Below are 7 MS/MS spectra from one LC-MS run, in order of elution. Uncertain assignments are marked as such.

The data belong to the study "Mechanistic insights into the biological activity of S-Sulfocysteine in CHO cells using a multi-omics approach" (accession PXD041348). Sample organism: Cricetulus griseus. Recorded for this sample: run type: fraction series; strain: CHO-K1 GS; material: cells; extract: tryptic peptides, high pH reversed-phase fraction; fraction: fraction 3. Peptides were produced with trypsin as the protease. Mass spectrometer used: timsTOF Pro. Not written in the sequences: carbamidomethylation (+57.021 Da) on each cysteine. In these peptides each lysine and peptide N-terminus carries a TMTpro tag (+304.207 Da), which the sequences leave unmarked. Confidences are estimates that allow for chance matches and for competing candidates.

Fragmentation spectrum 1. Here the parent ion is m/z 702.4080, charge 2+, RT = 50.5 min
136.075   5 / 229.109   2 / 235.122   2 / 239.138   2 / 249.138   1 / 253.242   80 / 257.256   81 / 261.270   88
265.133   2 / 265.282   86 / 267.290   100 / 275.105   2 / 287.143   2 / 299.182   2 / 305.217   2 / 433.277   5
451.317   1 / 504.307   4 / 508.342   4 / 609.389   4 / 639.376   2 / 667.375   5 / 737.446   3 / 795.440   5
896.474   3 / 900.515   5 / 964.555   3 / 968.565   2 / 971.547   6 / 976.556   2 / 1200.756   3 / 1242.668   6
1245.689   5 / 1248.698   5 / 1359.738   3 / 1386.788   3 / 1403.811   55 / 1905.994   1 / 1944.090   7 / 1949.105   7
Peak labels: y1 = 451.317 | y2 = 508.342 | y3 = 609.389 | y4 = 737.446 | y5 = 900.515 | y6 = 971.547 | b1 = 433.277 | b2 = 504.307 | b3 = 667.375 | b4 = 795.440 | b5 = 896.474 | a3 = 639.376 | p = 1403.811 | immonium Y = 136.075 | intact tag = 305.217
Ranked matches:
1. QAYQTGK (0.90)
Theoretical neutral mass: 1402.8066 Da | Bonds covered: 6 of 6 | Organism: Cricetulus griseus | Measured neutral mass: 1402.801 Da | Peptide ends: one end was not made by the enzyme

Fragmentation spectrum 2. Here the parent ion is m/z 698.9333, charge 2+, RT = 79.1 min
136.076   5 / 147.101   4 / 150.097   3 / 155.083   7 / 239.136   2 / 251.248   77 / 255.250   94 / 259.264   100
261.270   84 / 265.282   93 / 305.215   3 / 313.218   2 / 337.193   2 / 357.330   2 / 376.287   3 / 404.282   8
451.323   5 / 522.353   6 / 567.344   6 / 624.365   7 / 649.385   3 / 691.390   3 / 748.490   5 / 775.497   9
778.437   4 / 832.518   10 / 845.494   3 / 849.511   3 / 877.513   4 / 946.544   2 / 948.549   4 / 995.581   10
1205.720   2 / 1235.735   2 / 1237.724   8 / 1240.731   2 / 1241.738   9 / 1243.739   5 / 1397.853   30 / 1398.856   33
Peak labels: no ion series assigned
Ranked matches: none found
Measured neutral mass: 1395.852 Da

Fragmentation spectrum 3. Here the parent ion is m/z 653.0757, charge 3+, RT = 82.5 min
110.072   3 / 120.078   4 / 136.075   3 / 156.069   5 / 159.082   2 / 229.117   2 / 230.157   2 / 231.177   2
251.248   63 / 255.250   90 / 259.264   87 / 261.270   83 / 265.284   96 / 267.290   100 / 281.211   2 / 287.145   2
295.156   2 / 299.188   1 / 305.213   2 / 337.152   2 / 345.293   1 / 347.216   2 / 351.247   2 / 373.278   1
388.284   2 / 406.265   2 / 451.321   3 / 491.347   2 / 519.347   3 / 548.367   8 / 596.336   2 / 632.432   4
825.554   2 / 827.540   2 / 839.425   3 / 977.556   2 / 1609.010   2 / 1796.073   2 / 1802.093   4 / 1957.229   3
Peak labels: y1 = 451.321 | y2 = 548.367 | b1 = 406.265 | b2 = 519.347 | b3 = 632.432 | b6 = 977.556 | a2 = 491.347 | p = 1957.229 | intact tag = 305.213
Ranked matches:
1. TIIETDKPK (0.85)
Theoretical neutral mass: 1956.2077 Da | Bonds covered: 6 of 8 | Measured neutral mass: 1956.205 Da | Peptide ends: one end was not made by the enzyme

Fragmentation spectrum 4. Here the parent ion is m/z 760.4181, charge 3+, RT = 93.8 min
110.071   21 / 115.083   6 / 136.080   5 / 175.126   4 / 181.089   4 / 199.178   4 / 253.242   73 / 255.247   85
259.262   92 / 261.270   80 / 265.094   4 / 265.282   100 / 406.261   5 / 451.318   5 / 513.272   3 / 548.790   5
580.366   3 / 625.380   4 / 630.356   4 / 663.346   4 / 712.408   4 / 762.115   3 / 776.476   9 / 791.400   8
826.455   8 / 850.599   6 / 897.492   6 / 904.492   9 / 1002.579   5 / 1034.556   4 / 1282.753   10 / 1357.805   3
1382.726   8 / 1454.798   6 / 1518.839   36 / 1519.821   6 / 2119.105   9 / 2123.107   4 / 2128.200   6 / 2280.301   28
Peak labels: y1 = 451.318 | y3 = 625.380 | y4 = 712.408 | y5 = 826.455 | y6 = 897.492 | y7 = 1034.556 | b1 = 406.261 | b3 = 663.346 | b4 = 791.400 | b5 = 904.492 | b9 = 1382.726 | immonium H = 110.071
Ranked matches:
1. TPCQLLLDHANSSSK (0.90)
Theoretical neutral mass: 2278.2237 Da | Bonds covered: 10 of 14 | Organism: Cricetulus griseus | Measured neutral mass: 2278.232 Da | Peptide ends: one end was not made by the enzyme

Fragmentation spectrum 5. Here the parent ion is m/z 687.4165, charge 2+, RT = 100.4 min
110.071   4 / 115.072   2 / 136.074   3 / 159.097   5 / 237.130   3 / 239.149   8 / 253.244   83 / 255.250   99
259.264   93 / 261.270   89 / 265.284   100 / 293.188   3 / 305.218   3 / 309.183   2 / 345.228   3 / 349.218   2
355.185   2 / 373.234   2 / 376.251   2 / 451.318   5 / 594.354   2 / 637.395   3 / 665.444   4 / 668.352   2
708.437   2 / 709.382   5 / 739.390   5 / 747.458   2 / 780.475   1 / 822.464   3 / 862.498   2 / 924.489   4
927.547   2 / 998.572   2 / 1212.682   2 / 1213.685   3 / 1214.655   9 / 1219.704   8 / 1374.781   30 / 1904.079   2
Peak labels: y1 = 451.318 | y3 = 665.444 | y4 = 780.475 | y5 = 927.547 | y6 = 998.572 | b1 = 376.251 | b3 = 594.354 | b4 = 709.382 | b5 = 822.464
Ranked matches:
1. AAFDLTK (0.90)
Theoretical neutral mass: 1372.8211 Da | Bonds covered: 6 of 6 | Measured neutral mass: 1372.818 Da | Peptide ends: one end was not made by the enzyme

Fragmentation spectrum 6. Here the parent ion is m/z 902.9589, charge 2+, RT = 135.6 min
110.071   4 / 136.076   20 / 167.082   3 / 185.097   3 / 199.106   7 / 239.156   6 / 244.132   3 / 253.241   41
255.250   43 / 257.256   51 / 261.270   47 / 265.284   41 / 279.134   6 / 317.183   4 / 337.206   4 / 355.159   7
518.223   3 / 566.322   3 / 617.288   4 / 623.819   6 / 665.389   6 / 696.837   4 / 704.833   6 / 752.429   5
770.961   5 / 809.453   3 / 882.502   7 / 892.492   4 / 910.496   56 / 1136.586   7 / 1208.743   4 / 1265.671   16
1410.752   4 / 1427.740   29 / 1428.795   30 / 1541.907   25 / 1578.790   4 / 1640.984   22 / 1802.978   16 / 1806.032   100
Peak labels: y2 = 279.134 | b2 = 566.322 | b3 = 665.389 | b4 = 752.429 | b5 = 809.453 | b6 = 910.496 | b8 = 1136.586 | b10 = 1427.740 | b6-H2O = 892.492 | a6 = 882.502 | internal-PEQ = 355.159 | internal-PEQY = 518.223 | immonium Y = 136.076
Ranked matches:
1. FNVSGTPEQYVPY (0.99)
Theoretical neutral mass: 1803.9004 Da | Bonds covered: 8 of 12 | Organism: Cricetulus griseus | Measured neutral mass: 1803.903 Da | Peptide ends: one end was not made by the enzyme

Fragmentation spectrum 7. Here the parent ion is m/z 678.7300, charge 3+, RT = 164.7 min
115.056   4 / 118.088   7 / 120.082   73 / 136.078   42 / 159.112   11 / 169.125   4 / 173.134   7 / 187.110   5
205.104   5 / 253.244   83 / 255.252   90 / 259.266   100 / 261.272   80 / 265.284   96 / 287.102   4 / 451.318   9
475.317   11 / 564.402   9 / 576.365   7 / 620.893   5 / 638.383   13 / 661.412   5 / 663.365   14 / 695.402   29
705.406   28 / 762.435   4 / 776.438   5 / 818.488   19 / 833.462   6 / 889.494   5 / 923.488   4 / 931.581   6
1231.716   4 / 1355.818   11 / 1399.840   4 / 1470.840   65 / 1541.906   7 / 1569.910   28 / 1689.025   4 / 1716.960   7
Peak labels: y1 = 118.088 | b2 = 475.317 | b3 = 638.383 | b4 = 695.402 | b6²⁺ = 620.893 | b7 = 1355.818 | b8 = 1470.840 | b9 = 1569.910 | b10 = 1716.960 | y2-H2O = 187.110 | a9 = 1541.906 | internal-KDD = 663.365 | immonium F = 120.082 | immonium Y = 136.078
Ranked matches:
1. GLYGIKDDVFLSV (0.99)
Theoretical neutral mass: 2033.1694 Da | Bonds covered: 9 of 12 | Measured neutral mass: 2033.168 Da | Peptide ends: one end was not made by the enzyme